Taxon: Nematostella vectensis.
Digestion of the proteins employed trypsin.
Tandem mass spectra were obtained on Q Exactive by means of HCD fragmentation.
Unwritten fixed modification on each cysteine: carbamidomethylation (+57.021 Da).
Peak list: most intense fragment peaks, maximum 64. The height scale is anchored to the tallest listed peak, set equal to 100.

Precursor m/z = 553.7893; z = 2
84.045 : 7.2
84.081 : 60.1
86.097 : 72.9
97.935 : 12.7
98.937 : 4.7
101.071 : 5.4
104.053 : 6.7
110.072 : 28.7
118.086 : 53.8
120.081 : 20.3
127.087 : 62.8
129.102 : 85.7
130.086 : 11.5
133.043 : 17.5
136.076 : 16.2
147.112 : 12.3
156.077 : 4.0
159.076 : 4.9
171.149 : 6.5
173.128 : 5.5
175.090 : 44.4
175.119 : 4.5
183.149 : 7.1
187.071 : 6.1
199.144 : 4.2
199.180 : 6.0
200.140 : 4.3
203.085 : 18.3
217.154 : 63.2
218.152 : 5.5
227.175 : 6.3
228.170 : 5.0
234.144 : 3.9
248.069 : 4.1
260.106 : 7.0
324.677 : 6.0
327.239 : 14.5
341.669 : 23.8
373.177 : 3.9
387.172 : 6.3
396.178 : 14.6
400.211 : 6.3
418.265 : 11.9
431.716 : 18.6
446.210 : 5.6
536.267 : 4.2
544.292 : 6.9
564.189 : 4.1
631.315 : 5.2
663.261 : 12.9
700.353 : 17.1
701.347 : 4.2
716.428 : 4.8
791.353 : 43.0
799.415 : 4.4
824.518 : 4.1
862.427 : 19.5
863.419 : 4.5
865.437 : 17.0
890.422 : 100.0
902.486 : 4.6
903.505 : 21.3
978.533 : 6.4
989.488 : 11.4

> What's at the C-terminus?
Valine [V].

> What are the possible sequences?
KVVGCSCVVV (prob. 0.99)

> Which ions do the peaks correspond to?
118.086 -> y1, 217.154 -> y2, 228.170 -> b2, 327.239 -> b3, 544.292 -> b5, 631.315 -> b6, 791.353 -> b7, 396.178 -> b7^2, 890.422 -> b8, 989.488 -> b9, 199.144 -> y2-H2O, 387.172 -> b7-H2O^2, 862.427 -> a8, 446.210 -> int(SCVV), 84.081 -> imm K-NH3, 133.043 -> imm C(cam)

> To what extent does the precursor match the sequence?
m/z calculated: 553.7885. Resulting error: +1.5 ppm.

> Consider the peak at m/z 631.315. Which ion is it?
m/z 631.315 is b6: the first 6 residues (KVVGCS), charge 1+.